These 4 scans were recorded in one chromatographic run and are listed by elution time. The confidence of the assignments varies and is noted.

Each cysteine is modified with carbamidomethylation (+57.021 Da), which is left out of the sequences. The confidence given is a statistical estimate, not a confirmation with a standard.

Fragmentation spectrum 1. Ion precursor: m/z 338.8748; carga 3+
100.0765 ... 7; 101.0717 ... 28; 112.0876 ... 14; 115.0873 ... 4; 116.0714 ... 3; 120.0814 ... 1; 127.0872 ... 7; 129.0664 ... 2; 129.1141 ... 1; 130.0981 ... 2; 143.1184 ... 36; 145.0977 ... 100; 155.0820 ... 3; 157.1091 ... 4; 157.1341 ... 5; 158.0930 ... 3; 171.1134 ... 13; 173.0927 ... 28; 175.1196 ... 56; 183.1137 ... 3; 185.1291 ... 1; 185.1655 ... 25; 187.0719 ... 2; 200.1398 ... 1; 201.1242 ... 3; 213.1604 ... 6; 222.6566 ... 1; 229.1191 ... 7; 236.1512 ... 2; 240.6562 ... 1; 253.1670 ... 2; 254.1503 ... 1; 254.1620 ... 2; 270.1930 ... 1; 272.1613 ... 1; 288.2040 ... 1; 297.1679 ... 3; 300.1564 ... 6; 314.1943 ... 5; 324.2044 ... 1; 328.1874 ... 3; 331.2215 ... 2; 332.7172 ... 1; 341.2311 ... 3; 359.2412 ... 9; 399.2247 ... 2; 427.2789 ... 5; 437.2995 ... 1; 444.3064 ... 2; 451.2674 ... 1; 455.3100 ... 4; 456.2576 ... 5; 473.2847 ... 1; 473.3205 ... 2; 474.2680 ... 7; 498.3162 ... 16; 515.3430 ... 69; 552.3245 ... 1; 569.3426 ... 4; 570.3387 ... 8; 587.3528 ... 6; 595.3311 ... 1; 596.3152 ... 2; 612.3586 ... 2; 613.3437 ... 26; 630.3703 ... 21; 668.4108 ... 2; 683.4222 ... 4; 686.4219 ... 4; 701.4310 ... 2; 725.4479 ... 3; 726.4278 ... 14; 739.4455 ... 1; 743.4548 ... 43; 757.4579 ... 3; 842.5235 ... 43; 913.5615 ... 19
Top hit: TAVLDAIRR 0.99
Mods: none
Precursor error: +4.3 ppm
Identified fragments: y1 (175.1196), y2 (331.2215), y3 (444.3064), y3++ (222.6566), y4 (515.3430), y5 (630.3703), y6 (743.4548), y7 (842.5235), y8 (913.5615), b2 (173.0927), b3 (272.1613), y1-H2O (157.1091), y1-NH3 (158.0930), y2-NH3 (314.1943), y3-NH3 (427.2789), y4-NH3 (498.3162), y5-H2O (612.3586), y5-NH3 (613.3437), y6-H2O (725.4479), y6-NH3 (726.4278), b2-H2O (155.0820), b3-H2O (254.1503), a2 (145.0977), AV-CO internal (143.1184), AI-CO internal (157.1341), AV internal (171.1134), AI internal (185.1291), VL-CO internal (185.1655), DA internal (187.0719), LD-CO internal (201.1242), VL internal (213.1604), LD internal (229.1191), IR internal (270.1930), LDA internal (300.1564), VLD internal (328.1874), AIR internal (341.2311), AVLD internal (399.2247), DAIR internal (456.2576), Imm-R-NH3 (112.0876), Imm-R (129.1141)

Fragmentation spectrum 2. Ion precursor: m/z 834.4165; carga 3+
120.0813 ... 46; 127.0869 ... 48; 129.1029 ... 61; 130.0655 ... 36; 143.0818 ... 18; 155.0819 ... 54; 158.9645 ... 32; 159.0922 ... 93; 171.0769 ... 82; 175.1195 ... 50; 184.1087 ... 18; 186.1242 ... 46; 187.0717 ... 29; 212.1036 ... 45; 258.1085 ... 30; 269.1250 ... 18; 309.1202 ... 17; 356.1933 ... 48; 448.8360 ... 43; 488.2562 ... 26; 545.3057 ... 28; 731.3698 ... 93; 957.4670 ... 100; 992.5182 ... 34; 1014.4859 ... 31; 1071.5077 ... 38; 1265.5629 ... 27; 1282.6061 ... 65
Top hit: not identified

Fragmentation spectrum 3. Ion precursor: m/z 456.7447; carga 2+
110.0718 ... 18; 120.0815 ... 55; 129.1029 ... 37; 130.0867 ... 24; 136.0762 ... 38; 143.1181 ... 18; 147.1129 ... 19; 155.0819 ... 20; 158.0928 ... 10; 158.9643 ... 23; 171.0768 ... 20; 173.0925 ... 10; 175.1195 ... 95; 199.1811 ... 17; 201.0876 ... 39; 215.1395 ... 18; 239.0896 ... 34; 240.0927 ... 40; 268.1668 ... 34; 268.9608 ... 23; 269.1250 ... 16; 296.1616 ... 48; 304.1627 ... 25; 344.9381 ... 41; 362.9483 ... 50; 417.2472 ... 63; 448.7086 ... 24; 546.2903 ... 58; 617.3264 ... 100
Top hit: [Gln->pyro-Glu]-QAIAELER 0.99
Mods: cyclisation to pyroglutamate on the N-terminus
Precursor error: +3.9 ppm
Identified fragments: y1 (175.1195), y2 (304.1627), y3 (417.2472), y4 (546.2903), y5 (617.3264), b3 (296.1616), y1-NH3 (158.0928), a2 (155.0819), a3 (268.1668), AE-CO internal (173.0925), AE internal (201.0876)

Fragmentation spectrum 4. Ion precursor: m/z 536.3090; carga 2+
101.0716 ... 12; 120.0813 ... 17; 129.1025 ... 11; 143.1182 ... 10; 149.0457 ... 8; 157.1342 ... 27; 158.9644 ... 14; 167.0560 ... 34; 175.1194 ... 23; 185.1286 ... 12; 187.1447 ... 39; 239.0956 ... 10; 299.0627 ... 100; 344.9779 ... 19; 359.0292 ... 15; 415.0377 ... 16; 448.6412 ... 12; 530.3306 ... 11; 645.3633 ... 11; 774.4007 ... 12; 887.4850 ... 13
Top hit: ALLEDELLR 0.99
Mods: none
Precursor error: +5.8 ppm
Identified fragments: y1 (175.1194), y4 (530.3306), y5 (645.3633), y6 (774.4007), y7 (887.4850), b2 (185.1286), a2 (157.1342)

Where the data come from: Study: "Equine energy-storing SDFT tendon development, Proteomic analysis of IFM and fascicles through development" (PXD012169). Organism of origin: Equus caballus. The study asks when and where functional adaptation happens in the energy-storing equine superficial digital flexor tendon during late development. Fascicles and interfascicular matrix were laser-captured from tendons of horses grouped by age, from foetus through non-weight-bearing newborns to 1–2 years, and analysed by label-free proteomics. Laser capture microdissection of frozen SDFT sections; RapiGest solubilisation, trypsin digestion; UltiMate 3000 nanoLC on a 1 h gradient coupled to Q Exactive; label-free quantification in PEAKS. Proteolysis was carried out with trypsin. Spectrometer: Q Exactive.